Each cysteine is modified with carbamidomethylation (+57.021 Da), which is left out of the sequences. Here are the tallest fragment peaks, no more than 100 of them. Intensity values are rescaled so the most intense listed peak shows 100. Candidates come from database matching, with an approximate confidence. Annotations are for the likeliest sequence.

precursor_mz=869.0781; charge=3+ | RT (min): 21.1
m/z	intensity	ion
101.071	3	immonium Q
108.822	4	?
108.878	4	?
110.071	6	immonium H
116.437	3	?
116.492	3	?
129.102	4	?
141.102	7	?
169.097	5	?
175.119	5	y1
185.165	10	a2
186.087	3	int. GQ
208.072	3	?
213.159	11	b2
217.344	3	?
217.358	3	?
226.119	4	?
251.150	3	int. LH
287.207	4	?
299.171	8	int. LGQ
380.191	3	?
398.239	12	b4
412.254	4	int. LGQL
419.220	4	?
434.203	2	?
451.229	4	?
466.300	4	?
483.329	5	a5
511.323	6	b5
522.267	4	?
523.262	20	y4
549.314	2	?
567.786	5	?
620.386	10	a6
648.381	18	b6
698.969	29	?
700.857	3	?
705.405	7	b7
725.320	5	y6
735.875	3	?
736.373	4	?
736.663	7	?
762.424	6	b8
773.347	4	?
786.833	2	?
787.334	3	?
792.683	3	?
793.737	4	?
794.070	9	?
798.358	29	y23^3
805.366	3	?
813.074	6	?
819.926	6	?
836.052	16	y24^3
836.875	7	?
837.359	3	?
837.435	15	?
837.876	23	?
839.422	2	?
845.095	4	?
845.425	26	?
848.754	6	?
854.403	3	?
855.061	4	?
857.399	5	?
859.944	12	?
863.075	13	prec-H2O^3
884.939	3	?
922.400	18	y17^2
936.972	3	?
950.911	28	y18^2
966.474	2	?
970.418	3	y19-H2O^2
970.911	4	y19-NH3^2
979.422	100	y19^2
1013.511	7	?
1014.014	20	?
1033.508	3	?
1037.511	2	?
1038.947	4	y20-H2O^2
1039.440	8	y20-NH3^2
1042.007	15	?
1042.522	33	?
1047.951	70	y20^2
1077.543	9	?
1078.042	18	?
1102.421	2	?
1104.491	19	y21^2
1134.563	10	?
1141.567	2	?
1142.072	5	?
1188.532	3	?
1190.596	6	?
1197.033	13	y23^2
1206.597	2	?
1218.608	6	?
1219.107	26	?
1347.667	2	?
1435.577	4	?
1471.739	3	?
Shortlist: {"VLGQLHGGPSSCSATGTNRSDQYGR": "90%"}
PTMs: only the fixed ones
Calculated monoisotopic mass: 2604.2099 Da
Precursor mass error: +1.0 ppm
Matched intensity: 50%
Backbone bonds with an ion: 10 of 24
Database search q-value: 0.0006
Organism: Achromobacter lyticus
Neutral mass: 2604.212 Da
Residues whose order the peaks leave open: G3-Q4, P9-R19, S20-D21, Q22-G24

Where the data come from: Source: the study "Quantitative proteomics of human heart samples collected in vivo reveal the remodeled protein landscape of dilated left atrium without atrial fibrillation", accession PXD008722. Derived from Homo sapiens. Sample details: material: right atrium biopsy; clinical group: mitral valve regurgitation; fraction: 9. The digest was prepared with trypsin. Fragment spectra were generated by HCD and measured on Q Exactive.